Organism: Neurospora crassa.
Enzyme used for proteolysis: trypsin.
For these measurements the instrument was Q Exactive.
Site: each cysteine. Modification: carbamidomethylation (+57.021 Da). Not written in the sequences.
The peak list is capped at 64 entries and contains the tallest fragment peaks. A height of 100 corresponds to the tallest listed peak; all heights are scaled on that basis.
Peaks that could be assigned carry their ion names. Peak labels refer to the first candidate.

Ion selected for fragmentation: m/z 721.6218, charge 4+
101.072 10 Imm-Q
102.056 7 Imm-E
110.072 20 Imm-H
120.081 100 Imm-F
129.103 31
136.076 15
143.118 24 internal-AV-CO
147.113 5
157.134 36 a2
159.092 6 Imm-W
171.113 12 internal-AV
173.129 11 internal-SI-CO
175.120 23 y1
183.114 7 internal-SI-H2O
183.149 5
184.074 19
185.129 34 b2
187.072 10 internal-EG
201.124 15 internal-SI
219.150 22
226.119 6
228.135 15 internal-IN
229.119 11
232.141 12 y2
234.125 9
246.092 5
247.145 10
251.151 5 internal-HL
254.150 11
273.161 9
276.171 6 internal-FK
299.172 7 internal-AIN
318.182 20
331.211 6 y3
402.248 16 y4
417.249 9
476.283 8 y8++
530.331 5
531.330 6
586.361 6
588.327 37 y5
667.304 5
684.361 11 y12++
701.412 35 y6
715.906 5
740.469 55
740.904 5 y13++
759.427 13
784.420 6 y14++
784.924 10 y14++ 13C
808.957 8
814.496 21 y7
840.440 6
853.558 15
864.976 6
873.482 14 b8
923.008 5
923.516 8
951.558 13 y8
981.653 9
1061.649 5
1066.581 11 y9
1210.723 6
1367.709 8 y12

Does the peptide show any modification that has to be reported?
No, none.

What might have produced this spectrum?
LAINFKEGEGEQSISDVDHLIWAVGR - 99%

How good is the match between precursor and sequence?
Against the calculated m/z of 721.6213, the error is +0.6 ppm.